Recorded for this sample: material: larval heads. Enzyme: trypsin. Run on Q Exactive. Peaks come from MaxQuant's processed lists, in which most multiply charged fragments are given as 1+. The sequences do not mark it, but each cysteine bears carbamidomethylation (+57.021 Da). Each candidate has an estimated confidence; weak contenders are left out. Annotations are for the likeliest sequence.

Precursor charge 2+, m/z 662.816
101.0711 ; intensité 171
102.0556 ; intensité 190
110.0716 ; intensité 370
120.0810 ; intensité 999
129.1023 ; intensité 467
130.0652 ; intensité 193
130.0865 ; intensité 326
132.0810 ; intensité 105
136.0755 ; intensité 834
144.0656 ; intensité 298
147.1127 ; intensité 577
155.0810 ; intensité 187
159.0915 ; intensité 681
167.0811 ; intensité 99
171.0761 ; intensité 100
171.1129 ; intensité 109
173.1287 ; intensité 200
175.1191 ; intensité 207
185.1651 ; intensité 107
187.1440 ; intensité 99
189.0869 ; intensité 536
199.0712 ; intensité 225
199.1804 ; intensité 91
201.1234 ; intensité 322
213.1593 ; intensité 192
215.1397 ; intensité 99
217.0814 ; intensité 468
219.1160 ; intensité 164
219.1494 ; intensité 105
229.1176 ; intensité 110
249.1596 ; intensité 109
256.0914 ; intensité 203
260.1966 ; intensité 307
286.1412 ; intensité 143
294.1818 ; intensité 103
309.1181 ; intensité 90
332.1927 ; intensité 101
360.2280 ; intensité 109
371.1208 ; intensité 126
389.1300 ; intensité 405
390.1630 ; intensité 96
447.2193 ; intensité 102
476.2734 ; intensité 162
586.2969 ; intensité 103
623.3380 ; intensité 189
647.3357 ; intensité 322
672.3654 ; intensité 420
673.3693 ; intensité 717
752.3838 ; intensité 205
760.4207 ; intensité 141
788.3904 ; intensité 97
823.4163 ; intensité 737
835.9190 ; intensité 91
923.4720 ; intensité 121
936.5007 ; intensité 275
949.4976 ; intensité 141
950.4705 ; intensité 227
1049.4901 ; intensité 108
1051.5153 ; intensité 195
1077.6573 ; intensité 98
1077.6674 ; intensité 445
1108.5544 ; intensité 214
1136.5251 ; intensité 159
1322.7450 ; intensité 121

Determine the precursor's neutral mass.
1323.617 Da [(m/z − 1.00728) × 2].

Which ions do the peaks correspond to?
E immonium (102.0556); F immonium (120.0810); y1-H2O (129.1023); y1-NH3 (130.0865); y1 (147.1127); a2 (189.0869); b2-H2O (199.0712); b2 (217.0814); b3-H2O (256.0914); y2 (260.1966); int GDI (286.1412); b4-H2O (371.1208); b4 (389.1300); y4 (476.2734); y5 (623.3380); y6 (752.3838); y7 (823.4163); y8 (936.5007); y9 (1051.5153); y10 (1108.5544)

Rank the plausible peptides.
DTGDIAEFSEIK
How sure: 99%

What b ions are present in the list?
b2 and b4.

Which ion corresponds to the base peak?
The peak at m/z 120.0810 is the ion F immonium, which here means the immonium ion of phenylalanine.